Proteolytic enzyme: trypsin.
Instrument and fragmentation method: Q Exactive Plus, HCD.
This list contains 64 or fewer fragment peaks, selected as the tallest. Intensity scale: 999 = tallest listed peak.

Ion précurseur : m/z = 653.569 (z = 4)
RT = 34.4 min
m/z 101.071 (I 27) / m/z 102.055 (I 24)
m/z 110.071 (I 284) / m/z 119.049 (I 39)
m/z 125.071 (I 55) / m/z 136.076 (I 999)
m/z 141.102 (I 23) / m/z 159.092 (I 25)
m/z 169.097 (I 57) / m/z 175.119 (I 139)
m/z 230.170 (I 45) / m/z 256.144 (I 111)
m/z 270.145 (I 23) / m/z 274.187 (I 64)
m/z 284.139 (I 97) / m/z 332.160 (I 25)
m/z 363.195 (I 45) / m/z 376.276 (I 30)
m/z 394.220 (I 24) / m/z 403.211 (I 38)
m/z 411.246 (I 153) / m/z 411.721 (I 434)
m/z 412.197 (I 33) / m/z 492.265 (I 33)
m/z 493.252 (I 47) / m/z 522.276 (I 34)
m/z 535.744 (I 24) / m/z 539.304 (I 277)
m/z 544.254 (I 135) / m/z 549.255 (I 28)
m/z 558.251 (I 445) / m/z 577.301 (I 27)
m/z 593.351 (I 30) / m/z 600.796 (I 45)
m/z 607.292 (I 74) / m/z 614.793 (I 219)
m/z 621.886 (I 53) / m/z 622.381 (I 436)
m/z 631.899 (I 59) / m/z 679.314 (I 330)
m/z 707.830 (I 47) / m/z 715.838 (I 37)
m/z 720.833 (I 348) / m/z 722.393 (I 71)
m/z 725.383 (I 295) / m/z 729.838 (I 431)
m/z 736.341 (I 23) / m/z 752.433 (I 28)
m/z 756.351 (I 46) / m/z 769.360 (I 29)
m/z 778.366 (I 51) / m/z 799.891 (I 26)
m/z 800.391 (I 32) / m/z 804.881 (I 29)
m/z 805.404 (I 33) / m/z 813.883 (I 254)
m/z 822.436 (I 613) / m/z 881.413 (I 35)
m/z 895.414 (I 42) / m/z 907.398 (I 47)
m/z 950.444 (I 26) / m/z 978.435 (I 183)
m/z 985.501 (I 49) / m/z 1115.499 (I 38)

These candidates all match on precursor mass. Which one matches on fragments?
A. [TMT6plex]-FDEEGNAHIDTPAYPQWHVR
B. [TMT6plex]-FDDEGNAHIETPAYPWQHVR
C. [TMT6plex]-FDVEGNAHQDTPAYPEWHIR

Candidate B. Per candidate, the matched b and y ions number 16 for A, 24 for B and 2 for C.

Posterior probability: 0.99
Fragment matches: imm. Q = 101.071, imm. E = 102.055, imm. H = 110.071, imm. Y = 136.076, int. PA-CO = 141.102, imm. W = 159.092, int. PA = 169.097, y1 = 175.119, intact tag = 230.170, int. PW-CO = 256.144, int. TPA = 270.145, y2 = 274.187, int. PW = 284.139, int. PAY = 332.160, y5²⁺ = 363.195, y3-NH3 = 394.220, y6-NH3²⁺ = 403.211, y3 = 411.246, y6²⁺ = 411.721, int. PWQ = 412.197, b2 = 492.265, y7²⁺ = 493.252, y4-NH3 = 522.276, y4 = 539.304, int. PWQH = 549.255, b8²⁺ = 558.251, y9²⁺ = 577.301, b3 = 607.292, b9²⁺ = 614.793, b10²⁺ = 679.314, b11-H2O²⁺ = 720.833, y5 = 725.383, b11²⁺ = 729.838, b4 = 736.341, b12-H2O²⁺ = 769.360, b12²⁺ = 778.366, b13-H2O²⁺ = 804.881, y6-NH3 = 805.404, b13²⁺ = 813.883, y6 = 822.436, b14²⁺ = 895.414, b6 = 907.398, a7 = 950.444, b7 = 978.435, y7 = 985.501, b8 = 1115.499